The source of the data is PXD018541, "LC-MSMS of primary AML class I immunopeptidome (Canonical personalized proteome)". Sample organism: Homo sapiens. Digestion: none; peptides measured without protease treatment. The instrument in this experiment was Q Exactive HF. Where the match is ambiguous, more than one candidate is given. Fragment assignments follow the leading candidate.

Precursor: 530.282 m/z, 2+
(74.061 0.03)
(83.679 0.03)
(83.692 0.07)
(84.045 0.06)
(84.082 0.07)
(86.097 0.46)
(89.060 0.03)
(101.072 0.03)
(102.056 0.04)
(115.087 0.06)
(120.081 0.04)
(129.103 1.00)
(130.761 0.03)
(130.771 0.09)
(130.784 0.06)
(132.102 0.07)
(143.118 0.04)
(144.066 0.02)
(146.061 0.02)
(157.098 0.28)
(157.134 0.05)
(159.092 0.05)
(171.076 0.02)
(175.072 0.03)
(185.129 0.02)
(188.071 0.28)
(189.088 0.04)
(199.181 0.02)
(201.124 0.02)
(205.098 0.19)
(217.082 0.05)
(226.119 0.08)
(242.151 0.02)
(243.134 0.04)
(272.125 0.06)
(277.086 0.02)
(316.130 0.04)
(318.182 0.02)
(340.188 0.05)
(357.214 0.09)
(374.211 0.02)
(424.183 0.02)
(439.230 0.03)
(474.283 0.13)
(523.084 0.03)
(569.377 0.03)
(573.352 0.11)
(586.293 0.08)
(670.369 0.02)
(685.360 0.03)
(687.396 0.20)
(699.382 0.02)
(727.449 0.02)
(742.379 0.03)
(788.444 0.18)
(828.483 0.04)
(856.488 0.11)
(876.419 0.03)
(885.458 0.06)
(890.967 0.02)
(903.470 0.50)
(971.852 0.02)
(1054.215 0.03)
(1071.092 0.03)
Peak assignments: 205.098 y_1 | 318.182 y_2 | 474.283 y_3 | 573.352 y_4 | 687.396 y_5 | 788.444 y_6 | 903.470 y_7 | 157.098 b_2 | 272.125 b_3 | 670.369 y_5-NH3 | 885.458 y_7-H2O | 129.103 a_2 | 189.088 internal DT-CO | 217.082 internal DT | 74.061 imm(T) | 86.097 imm(L/I) | 159.092 imm(W)
Suggested sequence: GVDTNVRIW (secure, 99%)
PTMs: none
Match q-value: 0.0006
Source protein: Chromatin assembly factor 1 subunit B (CHAF1B, Q13112)
Location: 36-44
Taxon: Homo sapiens
Observed mass: 1058.549 Da